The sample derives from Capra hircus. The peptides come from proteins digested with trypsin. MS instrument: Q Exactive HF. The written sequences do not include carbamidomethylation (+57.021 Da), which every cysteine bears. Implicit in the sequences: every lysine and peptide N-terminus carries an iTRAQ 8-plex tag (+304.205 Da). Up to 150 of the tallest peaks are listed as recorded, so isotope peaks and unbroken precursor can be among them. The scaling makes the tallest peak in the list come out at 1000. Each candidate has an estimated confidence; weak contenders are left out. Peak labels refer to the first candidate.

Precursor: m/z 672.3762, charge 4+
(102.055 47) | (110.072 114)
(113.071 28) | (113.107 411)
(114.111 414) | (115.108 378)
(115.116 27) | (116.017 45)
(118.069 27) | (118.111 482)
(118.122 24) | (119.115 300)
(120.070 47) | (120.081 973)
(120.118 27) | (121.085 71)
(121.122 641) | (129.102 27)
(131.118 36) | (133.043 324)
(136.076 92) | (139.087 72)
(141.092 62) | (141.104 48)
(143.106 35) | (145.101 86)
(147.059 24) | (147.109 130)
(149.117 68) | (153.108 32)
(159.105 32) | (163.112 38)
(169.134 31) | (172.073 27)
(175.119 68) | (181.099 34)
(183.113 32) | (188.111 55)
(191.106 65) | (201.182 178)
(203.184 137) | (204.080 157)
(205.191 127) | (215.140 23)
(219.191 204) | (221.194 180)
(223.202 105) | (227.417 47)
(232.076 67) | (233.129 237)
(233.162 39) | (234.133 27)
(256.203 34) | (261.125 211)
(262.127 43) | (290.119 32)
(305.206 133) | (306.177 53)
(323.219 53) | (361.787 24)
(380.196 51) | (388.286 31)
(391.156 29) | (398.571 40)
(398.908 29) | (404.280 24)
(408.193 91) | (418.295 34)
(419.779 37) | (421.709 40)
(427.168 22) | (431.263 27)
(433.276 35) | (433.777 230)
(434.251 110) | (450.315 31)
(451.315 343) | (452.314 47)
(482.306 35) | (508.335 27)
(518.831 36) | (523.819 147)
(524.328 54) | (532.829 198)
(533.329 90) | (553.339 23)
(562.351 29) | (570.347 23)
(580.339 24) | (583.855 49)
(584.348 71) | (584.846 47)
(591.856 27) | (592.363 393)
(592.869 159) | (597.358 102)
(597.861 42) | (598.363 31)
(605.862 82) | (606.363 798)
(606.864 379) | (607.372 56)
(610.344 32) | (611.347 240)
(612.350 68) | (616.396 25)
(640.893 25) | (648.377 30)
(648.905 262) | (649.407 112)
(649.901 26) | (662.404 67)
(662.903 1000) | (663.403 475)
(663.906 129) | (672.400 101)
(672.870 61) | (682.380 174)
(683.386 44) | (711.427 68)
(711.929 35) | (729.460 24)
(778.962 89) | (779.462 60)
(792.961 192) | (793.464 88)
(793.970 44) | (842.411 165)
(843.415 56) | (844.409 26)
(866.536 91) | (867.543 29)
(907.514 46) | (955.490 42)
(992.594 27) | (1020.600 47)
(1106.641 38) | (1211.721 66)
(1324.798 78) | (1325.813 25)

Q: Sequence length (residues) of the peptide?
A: The peptide has 14 residues.

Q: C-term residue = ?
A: K (lysine).

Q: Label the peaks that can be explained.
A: y1 (451.32) | y2 (611.35) | y2++ (306.18) | y3 (682.38) | y4 (842.41) | y4++ (421.71) | y5 (955.49) | b1 (434.25) | b2 (866.54) | b2++ (433.78) | b3++ (482.31) | b4++ (532.83) | b5 (1211.72) | b5++ (606.36) | b6 (1324.80) | b6++ (662.90) | b7++ (711.43) | b8++ (792.96) | b4-H2O++ (523.82) | b5-H2O++ (597.36) | internal-CA-CO (204.08) | internal-CA (232.08) | immonium E (102.06) | immonium C(cam) (133.04) | immonium Y (136.08) | reporter (113.11) | reporter (114.11) | reporter (115.11) | reporter (115.12) | reporter (118.11) | reporter (118.12) | reporter (119.12) | reporter (120.12) | reporter (121.12) | y1 13C (452.31) | b4++ 13C (533.33) | b5-H2O++ 13C (597.86) | b5-H2O++ 13C2 (598.36) | b5++ 13C (606.86) | y2 13C (612.35) | b6++ 13C (663.40) | b6++ 13C2 (663.91) | y3 13C (683.39) | b7++ 13C (711.93) | b8++ 13C (793.46) | b8++ 13C2 (793.97) | y4 13C (843.42) | b2 13C (867.54)

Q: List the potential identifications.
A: EKPTFIPYFICACK
How sure: 0.99
Lower-ranked matches: none